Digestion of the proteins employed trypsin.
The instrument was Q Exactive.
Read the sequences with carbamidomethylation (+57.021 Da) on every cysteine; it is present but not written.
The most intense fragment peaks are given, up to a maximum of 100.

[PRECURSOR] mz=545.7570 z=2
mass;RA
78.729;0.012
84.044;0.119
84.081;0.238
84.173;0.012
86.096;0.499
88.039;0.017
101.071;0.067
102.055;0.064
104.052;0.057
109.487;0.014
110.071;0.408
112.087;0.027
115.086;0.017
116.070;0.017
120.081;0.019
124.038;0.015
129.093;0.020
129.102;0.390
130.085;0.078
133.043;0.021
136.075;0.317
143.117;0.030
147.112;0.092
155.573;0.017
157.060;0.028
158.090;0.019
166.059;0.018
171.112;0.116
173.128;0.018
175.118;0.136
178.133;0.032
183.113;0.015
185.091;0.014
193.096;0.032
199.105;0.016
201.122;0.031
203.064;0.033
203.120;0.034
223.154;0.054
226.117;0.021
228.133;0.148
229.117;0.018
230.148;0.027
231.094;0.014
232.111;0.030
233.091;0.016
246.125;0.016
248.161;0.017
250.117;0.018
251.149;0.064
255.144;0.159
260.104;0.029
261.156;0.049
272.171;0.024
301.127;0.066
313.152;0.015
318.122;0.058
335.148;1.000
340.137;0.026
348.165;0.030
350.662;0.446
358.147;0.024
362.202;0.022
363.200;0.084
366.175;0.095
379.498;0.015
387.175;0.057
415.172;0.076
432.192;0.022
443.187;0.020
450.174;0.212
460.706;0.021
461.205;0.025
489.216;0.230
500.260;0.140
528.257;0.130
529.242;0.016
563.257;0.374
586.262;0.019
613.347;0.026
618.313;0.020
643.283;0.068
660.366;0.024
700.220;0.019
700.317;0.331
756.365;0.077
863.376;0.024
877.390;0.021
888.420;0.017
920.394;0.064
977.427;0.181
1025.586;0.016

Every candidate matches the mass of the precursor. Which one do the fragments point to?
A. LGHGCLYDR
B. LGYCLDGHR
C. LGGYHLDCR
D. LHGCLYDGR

C = LGGYHLDCR. b and y ions matched to peaks: 6 for A, 6 for B, 16 for C and 4 for D.

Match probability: 99%
Labelled peaks: L/I immonium (86.096), D immonium (88.039), H immonium (110.071), R-NH3 immonium (112.087), C(cam) immonium (133.043), Y immonium (136.075), a2 (143.117), y1-NH3 (158.090), b2 (171.112), y1 (175.118), internal-LD-CO (201.122), internal-HL-CO (223.154), b3 (228.133), internal-LD (229.117), internal-HL (251.149), internal-YH (301.127), y2-NH3 (318.122), y2 (335.148), y5²⁺ (350.662), internal-GYH (358.147), internal-HLD (366.175), internal-GGYH (415.172), y6²⁺ (432.192), y3 (450.174), y7²⁺ (460.706), y8²⁺ (489.216), a5 (500.260), b5 (528.257), internal-YHLD (529.242), y4 (563.257), y5 (700.317), b7 (756.365), y6 (863.376), y7 (920.394), y8 (977.427)